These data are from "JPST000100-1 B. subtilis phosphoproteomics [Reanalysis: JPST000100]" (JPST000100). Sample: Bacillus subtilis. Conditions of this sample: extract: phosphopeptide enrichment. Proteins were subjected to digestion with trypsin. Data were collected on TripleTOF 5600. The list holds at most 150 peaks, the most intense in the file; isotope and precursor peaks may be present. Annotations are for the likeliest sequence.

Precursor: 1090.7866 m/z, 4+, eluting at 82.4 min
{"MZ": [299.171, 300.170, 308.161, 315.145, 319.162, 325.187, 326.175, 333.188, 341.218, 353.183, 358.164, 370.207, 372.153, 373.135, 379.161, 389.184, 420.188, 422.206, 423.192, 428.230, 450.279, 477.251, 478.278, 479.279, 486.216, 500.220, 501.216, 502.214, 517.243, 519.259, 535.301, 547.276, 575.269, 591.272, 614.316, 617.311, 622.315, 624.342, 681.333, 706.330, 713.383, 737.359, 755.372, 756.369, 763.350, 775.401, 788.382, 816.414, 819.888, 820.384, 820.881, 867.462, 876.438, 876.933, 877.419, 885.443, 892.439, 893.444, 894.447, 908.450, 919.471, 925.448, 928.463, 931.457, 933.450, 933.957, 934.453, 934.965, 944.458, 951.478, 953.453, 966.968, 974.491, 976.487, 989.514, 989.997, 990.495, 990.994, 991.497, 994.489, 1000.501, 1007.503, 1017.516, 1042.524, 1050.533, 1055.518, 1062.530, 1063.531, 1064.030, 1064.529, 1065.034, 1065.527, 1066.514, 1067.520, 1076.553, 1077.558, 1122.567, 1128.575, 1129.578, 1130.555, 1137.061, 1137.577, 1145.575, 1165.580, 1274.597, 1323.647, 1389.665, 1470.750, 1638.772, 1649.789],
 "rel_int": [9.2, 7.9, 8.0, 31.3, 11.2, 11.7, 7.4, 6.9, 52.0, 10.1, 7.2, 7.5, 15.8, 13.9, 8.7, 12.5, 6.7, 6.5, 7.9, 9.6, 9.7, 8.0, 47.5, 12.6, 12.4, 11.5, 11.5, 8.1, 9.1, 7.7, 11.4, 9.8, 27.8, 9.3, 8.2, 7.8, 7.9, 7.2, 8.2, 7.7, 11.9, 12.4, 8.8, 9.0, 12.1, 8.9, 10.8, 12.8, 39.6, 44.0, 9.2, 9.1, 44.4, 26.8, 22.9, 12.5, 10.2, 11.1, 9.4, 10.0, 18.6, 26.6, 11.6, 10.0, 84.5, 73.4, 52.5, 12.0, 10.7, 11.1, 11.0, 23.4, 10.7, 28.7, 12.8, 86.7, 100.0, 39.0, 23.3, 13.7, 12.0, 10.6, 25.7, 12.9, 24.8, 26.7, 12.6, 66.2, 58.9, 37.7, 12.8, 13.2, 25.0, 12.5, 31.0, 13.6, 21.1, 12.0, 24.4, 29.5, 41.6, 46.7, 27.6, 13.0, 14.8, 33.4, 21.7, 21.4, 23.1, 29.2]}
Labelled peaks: 341.218 = b(3) +NII | 478.278 = b(4) +H | 535.301 = b(5) +G | 737.359 = b(7) +SD | 1066.514 = b(10) +SLE | 755.372 = b(14) 2+ | 1638.772 = b(15) +E | 819.888 = b(15) 2+ | 876.438 = b(16) 2+ +I | 933.450 = b(17) 2+ +N | 989.997 = b(18) 2+ +I | 1063.531 = b(19) 2+ +F | 1137.061 = b(20) 2+ +F | 919.471 = b(9)-H2O | 450.279 = a(4) | 315.145 = AGW internal | 370.207 = QQL internal | 373.135 = NEE internal | 379.161 = SYQ internal | 389.184 = QLM(ox) internal | 420.188 = YQQ internal | 428.230 = AGWI internal | 517.243 = QQLM(ox) internal | 519.259 = FKNE internal | 479.279 = b(4) isotope | 820.384 = b(15) 2+ isotope | 820.881 = b(15) 2+ 2nd isotope | 876.933 = b(16) 2+ isotope | 933.957 = b(17) 2+ isotope | 934.453 = b(17) 2+ 2nd isotope | 990.495 = b(18) 2+ isotope | 990.994 = b(18) 2+ 2nd isotope | 991.497 = b(18) 2+ 3rd isotope | 1064.030 = b(19) 2+ isotope | 1064.529 = b(19) 2+ 2nd isotope | 1065.034 = b(19) 2+ 3rd isotope | 1067.520 = b(10) isotope
Putative peptide: NIIHGSDSLESAEREINIFFKNEELVSYQQLM(ox)AGWIY (confidence 0.90)
Modifications: oxidation on M32; Chemical formula: C196H295N49O62S; Precursor mass error: +0.3 ppm; Backbone bonds with an ion: 12 of 36; From protein: Nucleoside diphosphate kinase (ndk, P31103); Location: 113-149; Protein's organism: Bacillus subtilis; Neutral mass: 4359.117 Da